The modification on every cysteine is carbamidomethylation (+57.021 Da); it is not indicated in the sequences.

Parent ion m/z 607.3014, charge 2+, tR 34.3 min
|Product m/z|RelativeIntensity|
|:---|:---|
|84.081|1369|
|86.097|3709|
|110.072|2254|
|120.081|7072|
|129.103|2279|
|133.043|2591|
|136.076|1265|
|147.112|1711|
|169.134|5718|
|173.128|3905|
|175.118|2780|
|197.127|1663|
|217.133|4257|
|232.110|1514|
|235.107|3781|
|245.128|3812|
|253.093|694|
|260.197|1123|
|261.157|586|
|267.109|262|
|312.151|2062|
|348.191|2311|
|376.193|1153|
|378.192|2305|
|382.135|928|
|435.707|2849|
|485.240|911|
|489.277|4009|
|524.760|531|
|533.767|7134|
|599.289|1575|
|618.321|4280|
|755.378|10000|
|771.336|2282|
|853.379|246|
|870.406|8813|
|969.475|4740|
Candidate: FPVDHEINSR
Probability correct: 99%
Precursor error: -0.4 ppm
Matched intensity: 74%
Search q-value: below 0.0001
Stretches of unproven order: N8-S9
Fragment matches:
m/z 86.097: imm. L/I
m/z 110.072: imm. H
m/z 120.081: imm. F
m/z 169.134: internal PV-CO
m/z 175.118: y1
m/z 197.127: internal PV
m/z 217.133: a2
m/z 245.128: b2
m/z 253.093: internal DH
m/z 267.109: internal HE
m/z 376.193: y3
m/z 378.192: y6 2+
m/z 382.135: internal DHE
m/z 435.707: y7 2+
m/z 485.240: y8 2+
m/z 489.277: y4
m/z 524.760: y9-H2O 2+
m/z 533.767: y9 2+
m/z 618.321: y5
m/z 755.378: y6
m/z 853.379: y7-NH3
m/z 870.406: y7
m/z 969.475: y8

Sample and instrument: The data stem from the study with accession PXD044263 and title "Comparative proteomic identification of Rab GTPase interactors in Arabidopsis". Organism of origin: Arabidopsis thaliana. Conditions of this sample: strain: Col-0; material: roots; treatment: naphthyl acetic acid; dose: 5 µM; time: 3 days after treatment (17 days growth); medium: 0.3x Murashige and Skoog, 1% sucrose, liquid; extract: anti-GFP co-immunoprecipitation of crosslinked microsomes. The digest was prepared with trypsin. Acquisition instrument: Q Exactive.